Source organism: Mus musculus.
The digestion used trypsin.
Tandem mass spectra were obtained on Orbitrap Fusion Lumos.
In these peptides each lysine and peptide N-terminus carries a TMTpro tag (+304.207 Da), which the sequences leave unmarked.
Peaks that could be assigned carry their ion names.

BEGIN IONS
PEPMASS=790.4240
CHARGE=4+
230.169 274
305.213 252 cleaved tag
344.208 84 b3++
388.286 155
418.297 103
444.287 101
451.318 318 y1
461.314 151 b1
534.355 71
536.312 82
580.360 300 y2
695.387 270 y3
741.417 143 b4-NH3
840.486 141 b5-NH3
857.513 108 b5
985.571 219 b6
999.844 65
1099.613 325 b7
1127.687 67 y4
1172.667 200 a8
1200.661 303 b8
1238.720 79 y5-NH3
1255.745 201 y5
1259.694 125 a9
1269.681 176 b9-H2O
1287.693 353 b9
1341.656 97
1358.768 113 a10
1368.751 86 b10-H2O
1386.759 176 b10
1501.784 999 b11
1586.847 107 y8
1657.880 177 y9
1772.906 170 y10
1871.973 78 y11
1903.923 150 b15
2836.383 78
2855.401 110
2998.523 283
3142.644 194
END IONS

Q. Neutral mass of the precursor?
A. Multiplying (m/z − 1.00728) by 4 gives a neutral mass of 3157.667 Da.

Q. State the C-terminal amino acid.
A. Lysine [K].

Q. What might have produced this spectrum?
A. RPEAVQNTSVDASEDQKDEK
Chance of being right: 0.99